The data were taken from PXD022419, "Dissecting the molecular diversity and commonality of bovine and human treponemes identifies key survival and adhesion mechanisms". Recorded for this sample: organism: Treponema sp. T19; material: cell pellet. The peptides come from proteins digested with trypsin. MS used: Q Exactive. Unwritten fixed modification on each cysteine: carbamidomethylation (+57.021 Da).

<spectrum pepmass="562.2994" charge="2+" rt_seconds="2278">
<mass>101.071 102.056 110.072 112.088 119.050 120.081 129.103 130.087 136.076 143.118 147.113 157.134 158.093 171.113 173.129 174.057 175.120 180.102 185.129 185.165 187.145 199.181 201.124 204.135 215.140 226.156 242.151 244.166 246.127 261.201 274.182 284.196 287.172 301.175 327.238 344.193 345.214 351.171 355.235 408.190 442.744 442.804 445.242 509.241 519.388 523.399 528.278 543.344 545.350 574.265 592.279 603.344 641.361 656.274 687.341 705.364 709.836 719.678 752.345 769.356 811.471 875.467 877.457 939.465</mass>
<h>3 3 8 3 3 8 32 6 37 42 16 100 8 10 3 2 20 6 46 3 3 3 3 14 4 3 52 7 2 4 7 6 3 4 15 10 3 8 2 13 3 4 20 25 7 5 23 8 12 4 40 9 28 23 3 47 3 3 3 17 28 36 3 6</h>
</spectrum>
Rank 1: ALGIIM(+15.99)TGM(+15.99)GK
Reliability: confident
Mass error: +5.8 ppm
Cleavages seen: 9 of 10
Precursor neutral mass: 1122.584 Da
Labelled peaks:
  147.113 y1+
  204.135 y2+
  351.171 y3+
  408.190 y4+
  509.241 y5+
  656.274 y6+
  769.356 y7+
  939.465 y9+
  185.129 b2+
  242.151 b3+
  355.235 b4+
  129.103 y1-H2O+
  130.087 y1-NH3+
  287.172 y3-CH4SO+
  344.193 y4-CH4SO+
  445.242 y5-CH4SO+
  592.279 y6-CH4SO+
  705.364 y7-CH4SO+
  875.467 y9-CH4SO+
  157.134 a2+
  327.238 a4+
  284.196 int(LGI)